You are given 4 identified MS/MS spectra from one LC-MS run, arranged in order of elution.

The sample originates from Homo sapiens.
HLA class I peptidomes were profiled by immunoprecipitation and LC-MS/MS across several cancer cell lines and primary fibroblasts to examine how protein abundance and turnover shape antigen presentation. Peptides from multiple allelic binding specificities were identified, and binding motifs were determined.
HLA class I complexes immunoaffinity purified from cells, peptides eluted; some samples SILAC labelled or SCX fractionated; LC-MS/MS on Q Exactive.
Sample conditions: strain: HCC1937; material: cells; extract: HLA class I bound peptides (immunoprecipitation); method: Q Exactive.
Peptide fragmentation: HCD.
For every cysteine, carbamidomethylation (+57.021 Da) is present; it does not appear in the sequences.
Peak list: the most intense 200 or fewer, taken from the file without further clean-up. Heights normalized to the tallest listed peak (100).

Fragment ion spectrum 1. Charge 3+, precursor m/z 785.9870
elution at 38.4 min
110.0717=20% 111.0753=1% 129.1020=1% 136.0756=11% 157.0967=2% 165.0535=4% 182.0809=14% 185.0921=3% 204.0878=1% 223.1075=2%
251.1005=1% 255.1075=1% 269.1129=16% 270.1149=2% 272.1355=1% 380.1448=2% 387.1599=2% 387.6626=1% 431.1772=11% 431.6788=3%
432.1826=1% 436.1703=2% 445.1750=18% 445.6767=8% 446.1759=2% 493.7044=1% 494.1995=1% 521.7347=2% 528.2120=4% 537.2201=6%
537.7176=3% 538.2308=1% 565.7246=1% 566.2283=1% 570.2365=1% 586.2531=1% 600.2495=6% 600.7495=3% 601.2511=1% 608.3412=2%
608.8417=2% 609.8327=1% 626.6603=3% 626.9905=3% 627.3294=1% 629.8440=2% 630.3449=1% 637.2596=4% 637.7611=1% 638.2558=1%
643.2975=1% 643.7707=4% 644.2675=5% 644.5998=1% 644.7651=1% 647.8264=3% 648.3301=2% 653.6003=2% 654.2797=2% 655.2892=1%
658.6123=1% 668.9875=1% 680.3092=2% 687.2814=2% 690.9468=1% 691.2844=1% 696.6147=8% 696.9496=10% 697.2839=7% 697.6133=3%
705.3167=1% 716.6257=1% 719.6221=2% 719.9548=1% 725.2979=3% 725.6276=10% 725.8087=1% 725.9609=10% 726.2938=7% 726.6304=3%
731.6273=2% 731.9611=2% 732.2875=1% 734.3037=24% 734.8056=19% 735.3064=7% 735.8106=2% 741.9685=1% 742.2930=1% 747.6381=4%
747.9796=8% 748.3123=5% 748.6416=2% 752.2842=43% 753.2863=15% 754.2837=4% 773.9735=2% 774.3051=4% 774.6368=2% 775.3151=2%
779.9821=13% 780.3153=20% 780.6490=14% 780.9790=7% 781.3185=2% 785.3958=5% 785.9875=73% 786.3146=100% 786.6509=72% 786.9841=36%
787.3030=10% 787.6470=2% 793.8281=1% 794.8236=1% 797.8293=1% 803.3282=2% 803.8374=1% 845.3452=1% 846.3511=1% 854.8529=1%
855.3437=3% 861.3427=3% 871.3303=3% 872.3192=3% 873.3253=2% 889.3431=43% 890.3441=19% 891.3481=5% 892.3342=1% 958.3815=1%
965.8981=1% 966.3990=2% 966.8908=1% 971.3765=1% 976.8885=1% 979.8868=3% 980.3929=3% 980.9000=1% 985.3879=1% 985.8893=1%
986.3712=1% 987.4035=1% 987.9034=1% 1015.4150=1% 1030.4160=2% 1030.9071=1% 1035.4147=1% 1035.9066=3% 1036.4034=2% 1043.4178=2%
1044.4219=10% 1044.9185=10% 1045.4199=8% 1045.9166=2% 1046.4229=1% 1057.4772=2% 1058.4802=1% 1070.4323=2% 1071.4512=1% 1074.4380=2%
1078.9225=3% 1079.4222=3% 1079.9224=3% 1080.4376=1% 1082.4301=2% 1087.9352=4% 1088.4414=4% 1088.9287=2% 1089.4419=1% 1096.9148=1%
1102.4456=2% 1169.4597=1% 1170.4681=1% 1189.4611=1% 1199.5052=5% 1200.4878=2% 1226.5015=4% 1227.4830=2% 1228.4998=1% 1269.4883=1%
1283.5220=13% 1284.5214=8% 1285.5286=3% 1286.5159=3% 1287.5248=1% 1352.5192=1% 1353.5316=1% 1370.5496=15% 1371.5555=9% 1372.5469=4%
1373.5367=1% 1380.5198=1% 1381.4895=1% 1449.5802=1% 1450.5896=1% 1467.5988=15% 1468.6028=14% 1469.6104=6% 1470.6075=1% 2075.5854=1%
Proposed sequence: DRDYSDHPSGGSYRDSYESY
Estimated confidence: 99%
Matched intensity: 58%
Peaks accounted for:
ion	m/z
precursor(3+)	785.9875
b6	752.2842
b7	889.3431
y13(2+)	734.3037
immonium H	110.0717
precursor-H2O(3+) M+1	780.3153
b7 M+1	890.3441
y13(2+) M+1	734.8056
b7(2+)	445.1750
y2	269.1129
y13	1467.5988
y12	1370.5496
b6 M+1	753.2863
precursor-H2O(3+) M+2	780.6490
y1	182.0809
y13 M+1	1468.6028
precursor-H2O(3+)	779.9821
y11	1283.5220
immonium Y	136.0756
b18(2+) M+1	1044.9185
b18(2+)	1044.4219
y12 M+1	1371.5555
b7(2+) M+1	445.6767
b18(2+) M+2	1045.4199
y11 M+1	1284.5214
y19(3+) M+1	747.9796
y13(2+) M+2	735.3064
precursor-H2O(3+) M+3	780.9790
b9(2+)	537.2201
y13 M+2	1469.6104
b7 M+2	891.3481
y19(3+) M+2	748.3123
y19(3+)	747.6381
b5	637.2596
b6 M+2	754.2837
b19(2+) M+1	1088.4414
b9-H2O(2+)	528.2120
b19(2+)	1087.9352
y10	1226.5015
y11 M+2	1285.5286
PS internal	185.0921
y13-H2O(2+)	725.2979
b9(2+) M+1	537.7176
b7-H2O	871.3303
b17(2+)	979.8868
b18-NH3(2+)	1035.9066
a7	861.3427
b19-H2O(2+) M+2	1079.9224
b19-H2O(2+) M+1	1079.4222
b7-NH3	872.3192
b19-H2O(2+)	1078.9225
b17(2+) M+1	980.3929
PS-CO internal	157.0967
y19(3+) M+3	748.6416
b18(2+) M+3	1045.9166
y2 M+1	270.1149
y13(2+) M+3	735.8106
b18-NH3(2+) M+1	1036.4034
y3-H2O	380.1448
y8	1082.4301
b7(2+) M+2	446.1759
b7-H2O(2+)	436.1703
b7-NH3 M+1	873.3253
b3	387.1599
b8(2+)	493.7044
y9	1169.4597
b17(2+) M+2	980.9000
y2-H2O	251.1005
y12-H2O	1352.5192
b15(2+)	854.8529
y9 M+1	1170.4681
b2-NH3	255.1075
immonium H M+1	111.0753
y17(2+) M+1	985.8893
y17(2+)	985.3879
b2	272.1355
y12-H2O M+1	1353.5316
y13 M+3	1470.6075
y17-NH3(2+)	976.8885
y13-NH3	1450.5896
y13-H2O	1449.5802
b10(2+) M+1	566.2283
b18-H2O(2+)	1035.4147
y14-H2O(2+)	793.8281
b17-NH3(2+)	971.3765
b10(2+)	565.7246

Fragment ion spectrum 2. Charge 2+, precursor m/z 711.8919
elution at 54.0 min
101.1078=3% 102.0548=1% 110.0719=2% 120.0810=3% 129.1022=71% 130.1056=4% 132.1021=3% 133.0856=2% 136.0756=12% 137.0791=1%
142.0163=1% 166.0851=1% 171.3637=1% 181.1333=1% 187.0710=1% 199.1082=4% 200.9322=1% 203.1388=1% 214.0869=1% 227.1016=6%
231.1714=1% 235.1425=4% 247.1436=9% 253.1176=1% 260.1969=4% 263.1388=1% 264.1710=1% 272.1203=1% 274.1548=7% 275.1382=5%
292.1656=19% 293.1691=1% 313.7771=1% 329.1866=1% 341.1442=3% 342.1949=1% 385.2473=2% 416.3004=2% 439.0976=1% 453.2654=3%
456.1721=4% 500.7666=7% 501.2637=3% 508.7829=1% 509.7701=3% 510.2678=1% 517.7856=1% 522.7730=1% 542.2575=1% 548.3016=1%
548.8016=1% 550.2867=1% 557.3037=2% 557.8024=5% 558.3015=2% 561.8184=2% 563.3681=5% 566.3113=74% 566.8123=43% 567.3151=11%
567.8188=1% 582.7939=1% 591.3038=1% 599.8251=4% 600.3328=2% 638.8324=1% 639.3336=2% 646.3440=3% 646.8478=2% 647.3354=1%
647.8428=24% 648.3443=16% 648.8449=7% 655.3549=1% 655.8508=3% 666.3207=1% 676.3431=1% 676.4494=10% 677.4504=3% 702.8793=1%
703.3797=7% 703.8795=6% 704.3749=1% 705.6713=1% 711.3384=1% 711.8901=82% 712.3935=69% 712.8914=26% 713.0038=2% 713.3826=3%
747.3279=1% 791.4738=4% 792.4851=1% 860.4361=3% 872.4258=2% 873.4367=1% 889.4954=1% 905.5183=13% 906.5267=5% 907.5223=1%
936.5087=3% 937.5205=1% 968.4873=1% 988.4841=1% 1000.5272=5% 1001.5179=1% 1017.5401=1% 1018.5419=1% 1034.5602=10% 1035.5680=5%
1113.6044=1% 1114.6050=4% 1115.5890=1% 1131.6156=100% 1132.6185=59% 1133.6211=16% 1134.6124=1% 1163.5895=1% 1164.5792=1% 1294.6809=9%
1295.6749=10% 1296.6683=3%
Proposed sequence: KYPENDLFRKL
Estimated confidence: 99%
Matched intensity: 81%
Organism: Homo sapiens
Peaks accounted for:
ion	m/z
y9	1131.6156
precursor(2+)	711.8901
y9(2+)	566.3113
precursor(2+) M+1	712.3935
y9 M+1	1132.6185
y9(2+) M+1	566.8123
precursor(2+) M+2	712.8914
y10(2+)	647.8428
b2	292.1656
y9 M+2	1133.6211
y10(2+) M+1	648.3443
y7	905.5183
immonium Y	136.0756
y9(2+) M+2	567.3151
y8	1034.5602
y5	676.4494
y10 M+1	1295.6749
y10	1294.6809
precursor-NH3(2+)	703.3797
b2-H2O	274.1548
y10(2+) M+2	648.8449
precursor-NH3(2+) M+1	703.8795
PE internal	227.1016
y4	563.3681
y7 M+1	906.5267
y8 M+1	1035.5680
y9-NH3(2+)	557.8024
b2-NH3	275.1382
y6	791.4738
y2	260.1969
PE-CO internal	199.1082
PEND internal	456.1721
immonium F	120.0810
y1	132.1021
y10 M+2	1296.6683
y5 M+1	677.4504
PEN internal	341.1442
a1	101.1078
b10(2+)	646.3440
y7(2+)	453.2654
y9-NH3(2+) M+1	558.3015
y9-H2O(2+)	557.3037
y3	416.3004
b10(2+) M+1	646.8478
y10-NH3(2+)	639.3336
b9	1163.5895
precursor-H2O(2+)	702.8793
y9-H2O	1113.6044
y9(2+) M+3	567.8188
y8(2+)	517.7856
y8-H2O(2+)	508.7829
y7 M+2	907.5223
b2 M+1	293.1691
b6	747.3279
immonium Y M+1	137.0791
y10-H2O(2+)	638.8324
y8-NH3	1017.5401
precursor-NH3(2+) M+2	704.3749
a2	264.1710
immonium E	102.0548

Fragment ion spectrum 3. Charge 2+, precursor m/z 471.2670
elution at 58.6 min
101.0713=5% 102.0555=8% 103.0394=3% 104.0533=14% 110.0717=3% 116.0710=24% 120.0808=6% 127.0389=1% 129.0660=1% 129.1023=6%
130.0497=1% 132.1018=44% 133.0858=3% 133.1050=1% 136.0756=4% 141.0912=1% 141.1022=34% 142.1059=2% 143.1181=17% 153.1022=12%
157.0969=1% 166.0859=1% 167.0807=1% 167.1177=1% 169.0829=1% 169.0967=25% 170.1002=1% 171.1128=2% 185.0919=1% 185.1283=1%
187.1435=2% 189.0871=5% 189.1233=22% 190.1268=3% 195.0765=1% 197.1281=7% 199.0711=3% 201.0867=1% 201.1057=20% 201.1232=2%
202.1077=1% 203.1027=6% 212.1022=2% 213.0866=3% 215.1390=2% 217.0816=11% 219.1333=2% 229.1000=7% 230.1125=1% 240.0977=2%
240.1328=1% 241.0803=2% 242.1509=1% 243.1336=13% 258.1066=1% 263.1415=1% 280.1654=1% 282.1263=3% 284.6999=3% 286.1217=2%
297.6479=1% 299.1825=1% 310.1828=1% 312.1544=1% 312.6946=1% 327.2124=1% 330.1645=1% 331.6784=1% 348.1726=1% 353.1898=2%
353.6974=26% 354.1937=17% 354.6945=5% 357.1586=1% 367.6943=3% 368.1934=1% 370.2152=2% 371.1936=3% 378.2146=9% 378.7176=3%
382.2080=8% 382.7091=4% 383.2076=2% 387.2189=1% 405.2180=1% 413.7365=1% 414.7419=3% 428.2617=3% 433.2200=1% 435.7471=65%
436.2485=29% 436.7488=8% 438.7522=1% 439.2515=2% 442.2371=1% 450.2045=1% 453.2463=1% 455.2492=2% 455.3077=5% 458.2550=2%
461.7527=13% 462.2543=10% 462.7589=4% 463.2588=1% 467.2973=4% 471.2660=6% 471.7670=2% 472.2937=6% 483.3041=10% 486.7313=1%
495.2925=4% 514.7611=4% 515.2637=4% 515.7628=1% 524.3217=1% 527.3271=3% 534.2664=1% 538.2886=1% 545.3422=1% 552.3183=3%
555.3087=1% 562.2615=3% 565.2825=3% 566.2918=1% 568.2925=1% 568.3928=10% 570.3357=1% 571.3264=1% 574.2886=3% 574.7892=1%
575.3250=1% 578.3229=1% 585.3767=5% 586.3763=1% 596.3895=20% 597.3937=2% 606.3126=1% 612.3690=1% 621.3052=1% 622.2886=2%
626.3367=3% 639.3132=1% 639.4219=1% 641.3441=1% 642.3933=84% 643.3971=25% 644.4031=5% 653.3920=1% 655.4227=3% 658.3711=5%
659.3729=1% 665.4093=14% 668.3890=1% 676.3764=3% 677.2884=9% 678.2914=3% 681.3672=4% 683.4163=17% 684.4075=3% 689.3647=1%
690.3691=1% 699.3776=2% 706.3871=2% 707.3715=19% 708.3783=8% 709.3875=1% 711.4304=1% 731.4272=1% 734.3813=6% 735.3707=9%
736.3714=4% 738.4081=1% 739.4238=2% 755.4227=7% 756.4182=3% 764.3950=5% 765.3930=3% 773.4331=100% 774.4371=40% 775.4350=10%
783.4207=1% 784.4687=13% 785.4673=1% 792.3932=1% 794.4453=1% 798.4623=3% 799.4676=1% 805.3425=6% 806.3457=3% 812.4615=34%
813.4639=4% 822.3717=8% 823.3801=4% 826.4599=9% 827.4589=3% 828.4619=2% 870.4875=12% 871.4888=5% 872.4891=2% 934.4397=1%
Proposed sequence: APMGIRLSP
Estimated confidence: 99%
Matched intensity: 49%
Organism: Homo sapiens
Peaks accounted for:
ion	m/z
y7	773.4331
y6	642.3933
y8(2+)	435.7471
y7 M+1	774.4371
a2	141.1022
y8(2+) M+1	436.2485
b2	169.0967
y6 M+1	643.3971
y1	116.0710
PM-CO internal	201.1057
GI-CO internal	143.1181
immonium M	104.0533
y8	870.4875
y7 M+2	775.4350
y7-H2O(2+)	378.2146
b8	826.4599
y8(2+) M+2	436.7488
y7-H2O	755.4227
PM internal	229.1000
precursor(2+)	471.2660
y2	203.1027
y6 M+2	644.4031
y5	585.3767
y8 M+1	871.4888
b3-H2O	282.1263
a8	798.4623
b6	626.3367
y7-H2O(2+) M+1	378.7176
b8 M+1	827.4589
b7(2+)	370.2152
a2 M+1	142.1059
GI internal	171.1128
y8 M+2	872.4891
MGIR internal	458.2550
b7	739.4238
precursor(2+) M+1	471.7670
b8 M+2	828.4619
PMG internal	286.1217
LS internal	201.1232
b4	357.1586
y7(2+)	387.2189
b2 M+1	170.1002
b8-NH3(2+)	405.2180
PMGIR internal	555.3087
PMGIRL internal	668.3890
b8(2+)	413.7365
y5 M+1	586.3763
a8 M+1	799.4676
y2-H2O	185.0919
PM-CO internal M+1	202.1077
GIR internal	327.2124
y6-H2O(2+)	312.6946
a7	711.4304

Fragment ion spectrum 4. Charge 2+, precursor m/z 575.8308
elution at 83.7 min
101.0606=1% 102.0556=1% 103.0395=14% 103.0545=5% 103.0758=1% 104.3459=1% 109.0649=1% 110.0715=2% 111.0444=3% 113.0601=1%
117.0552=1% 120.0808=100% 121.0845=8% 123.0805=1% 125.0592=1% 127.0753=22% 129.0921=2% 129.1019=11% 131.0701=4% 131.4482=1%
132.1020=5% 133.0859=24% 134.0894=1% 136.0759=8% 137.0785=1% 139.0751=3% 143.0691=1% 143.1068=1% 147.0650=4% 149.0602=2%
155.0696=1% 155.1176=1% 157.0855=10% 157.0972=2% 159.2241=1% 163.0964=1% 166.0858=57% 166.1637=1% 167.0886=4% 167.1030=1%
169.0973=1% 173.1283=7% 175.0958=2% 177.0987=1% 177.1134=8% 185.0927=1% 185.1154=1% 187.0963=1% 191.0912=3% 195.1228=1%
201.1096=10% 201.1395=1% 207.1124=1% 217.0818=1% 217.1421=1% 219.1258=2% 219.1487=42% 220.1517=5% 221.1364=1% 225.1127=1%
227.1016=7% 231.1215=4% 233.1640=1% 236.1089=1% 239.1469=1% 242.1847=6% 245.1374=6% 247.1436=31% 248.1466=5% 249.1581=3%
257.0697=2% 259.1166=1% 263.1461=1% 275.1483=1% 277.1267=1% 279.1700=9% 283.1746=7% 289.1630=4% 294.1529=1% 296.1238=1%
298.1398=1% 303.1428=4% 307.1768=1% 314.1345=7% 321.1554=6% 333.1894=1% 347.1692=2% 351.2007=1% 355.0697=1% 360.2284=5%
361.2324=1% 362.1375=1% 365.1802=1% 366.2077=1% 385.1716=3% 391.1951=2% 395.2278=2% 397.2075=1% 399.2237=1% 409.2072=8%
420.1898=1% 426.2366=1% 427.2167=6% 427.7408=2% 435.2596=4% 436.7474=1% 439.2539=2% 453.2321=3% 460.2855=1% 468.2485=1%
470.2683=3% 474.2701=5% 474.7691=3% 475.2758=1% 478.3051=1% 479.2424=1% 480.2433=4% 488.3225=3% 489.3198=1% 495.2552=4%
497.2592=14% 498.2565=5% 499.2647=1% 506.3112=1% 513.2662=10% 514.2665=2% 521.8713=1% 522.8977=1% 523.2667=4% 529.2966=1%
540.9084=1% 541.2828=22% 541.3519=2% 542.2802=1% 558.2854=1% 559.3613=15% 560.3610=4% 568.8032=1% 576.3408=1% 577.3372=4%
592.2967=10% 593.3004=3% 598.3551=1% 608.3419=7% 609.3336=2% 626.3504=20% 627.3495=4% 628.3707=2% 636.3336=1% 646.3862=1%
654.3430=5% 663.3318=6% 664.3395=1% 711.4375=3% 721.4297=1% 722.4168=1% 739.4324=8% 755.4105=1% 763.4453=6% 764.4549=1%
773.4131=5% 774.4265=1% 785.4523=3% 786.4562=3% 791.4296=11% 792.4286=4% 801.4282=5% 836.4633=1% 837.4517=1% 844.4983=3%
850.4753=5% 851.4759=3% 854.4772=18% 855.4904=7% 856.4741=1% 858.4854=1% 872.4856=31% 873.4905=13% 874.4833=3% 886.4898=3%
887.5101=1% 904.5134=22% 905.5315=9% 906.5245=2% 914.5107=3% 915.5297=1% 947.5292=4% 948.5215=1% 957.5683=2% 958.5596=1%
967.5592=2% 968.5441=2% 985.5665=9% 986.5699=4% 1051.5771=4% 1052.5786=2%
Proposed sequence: VFIKAPESLF
Estimated confidence: 99%
Matched intensity: 50%
Organism: Homo sapiens
Peaks accounted for:
ion	m/z
immonium F	120.0808
y1	166.0858
a2	219.1487
b2	247.1436
b8	872.4856
y8	904.5134
b8-H2O	854.4772
b5	559.3613
b8 M+1	873.4905
y7	791.4296
y5	592.2967
y2	279.1700
b9	985.5665
immonium F M+1	121.0845
PES internal	314.1345
PE internal	227.1016
y6	663.3318
PESL internal	427.2167
IK internal	242.1847
a2 M+1	220.1517
b3	360.2284
b2 M+1	248.1466
y7-H2O	773.4131
y1 M+1	167.0886
b9 M+1	986.5699
y7 M+1	792.4286
b5 M+1	560.3610
y9	1051.5771
y5 M+1	593.3004
b4	488.3225
APES internal	385.1716
b7	785.4523
b7 M+1	786.4562
b5-H2O	541.3519
b9-NH3	968.5441
b9-H2O	967.5592
y9 M+1	1052.5786
a9	957.5683
b8-H2O(2+)	427.7408
KAPE internal	426.2366
AP internal	169.0973
b8(2+)	436.7474
y6 M+1	664.3395
PES-H2O internal	296.1238
APE internal	298.1398
immonium E	102.0556
b3 M+1	361.2324
ES internal	217.0818